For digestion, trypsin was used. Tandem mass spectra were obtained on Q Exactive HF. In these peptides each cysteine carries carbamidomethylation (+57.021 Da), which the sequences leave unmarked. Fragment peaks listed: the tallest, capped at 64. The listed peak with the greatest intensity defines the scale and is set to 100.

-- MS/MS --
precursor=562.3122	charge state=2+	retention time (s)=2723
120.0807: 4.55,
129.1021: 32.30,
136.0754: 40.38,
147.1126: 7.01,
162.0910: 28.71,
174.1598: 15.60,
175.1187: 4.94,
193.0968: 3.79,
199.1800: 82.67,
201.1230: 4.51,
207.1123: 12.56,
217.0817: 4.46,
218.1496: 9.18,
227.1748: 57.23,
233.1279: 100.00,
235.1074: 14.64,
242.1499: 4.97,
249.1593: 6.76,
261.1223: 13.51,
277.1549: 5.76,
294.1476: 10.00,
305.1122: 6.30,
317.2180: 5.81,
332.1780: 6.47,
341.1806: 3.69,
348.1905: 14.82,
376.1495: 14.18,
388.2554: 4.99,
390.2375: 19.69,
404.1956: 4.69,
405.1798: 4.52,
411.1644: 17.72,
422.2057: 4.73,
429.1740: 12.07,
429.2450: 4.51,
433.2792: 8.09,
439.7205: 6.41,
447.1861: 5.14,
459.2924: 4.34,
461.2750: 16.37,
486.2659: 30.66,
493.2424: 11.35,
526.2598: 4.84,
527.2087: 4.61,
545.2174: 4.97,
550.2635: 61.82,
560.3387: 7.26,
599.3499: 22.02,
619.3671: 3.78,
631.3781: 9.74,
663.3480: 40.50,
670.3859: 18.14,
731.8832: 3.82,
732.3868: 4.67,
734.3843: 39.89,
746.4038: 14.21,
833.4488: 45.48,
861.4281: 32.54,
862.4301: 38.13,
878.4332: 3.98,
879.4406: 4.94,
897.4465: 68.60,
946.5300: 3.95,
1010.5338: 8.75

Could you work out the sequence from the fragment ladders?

The neutral mass calculated from the precursor m/z 562.3122 and charge 2+ is 1122.610 Da.

Reading from the C-terminal end, the y series starts at water plus a proton (19.018):
y1 147.1126: +128.0948 = K
y2 294.1476: +147.0350 = M(+15.99)
y3 422.2057: +128.0581 = Q
y4 493.2424: +71.0367 = A
y5 550.2635: +57.0211 = G
y6 663.3480: +113.0845 = L/I
y7 734.3843: +71.0363 = A
y8 897.4465: +163.0622 = Y
y9 1010.5338: +113.0873 = L/I
Whole peptide (MH+) minus the last y ion: 113.08 = L/I

b series from the N-terminal end, starting value H+ (1.007):
b2 227.1748: +226.1675 = maybe L/I + L/I
b3 390.2375: +163.0627 = Y
b4 461.2750: +71.0375 = A
b6 631.3781: +170.1031 = tentatively A + V, or G + L/I, order unknown

The match is ILYAIGAQM[Oxidation]K (calculated mass 1122.611 Da). The mass differences alone cannot distinguish L from I.

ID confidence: 99%
What each peak is:
m/z 129.1021: y1-H2O+
m/z 136.0754: Y immonium
m/z 147.1126: y1+
m/z 199.1800: a2+
m/z 207.1123: YA-CO internal
m/z 227.1748: b2+
m/z 235.1074: YA internal
m/z 242.1499: AIG internal
m/z 249.1593: LY-CO internal
m/z 277.1549: LY internal
m/z 294.1476: y2+
m/z 332.1780: y6++
m/z 348.1905: LYA internal
m/z 390.2375: b3+
m/z 404.1956: y3-H2O+
m/z 405.1798: y3-NH3+
m/z 422.2057: y3+
m/z 429.2450: y4-CH4SO+
m/z 433.2792: a4+
m/z 461.2750: b4+
m/z 486.2659: y5-CH4SO+
m/z 493.2424: y4+
m/z 550.2635: y5+
m/z 599.3499: y6-CH4SO+
m/z 631.3781: b6+
m/z 663.3480: y6+
m/z 670.3859: y7-CH4SO+
m/z 734.3843: y7+
m/z 833.4488: y8-CH4SO+
m/z 897.4465: y8+
m/z 946.5300: y9-CH4SO+
m/z 1010.5338: y9+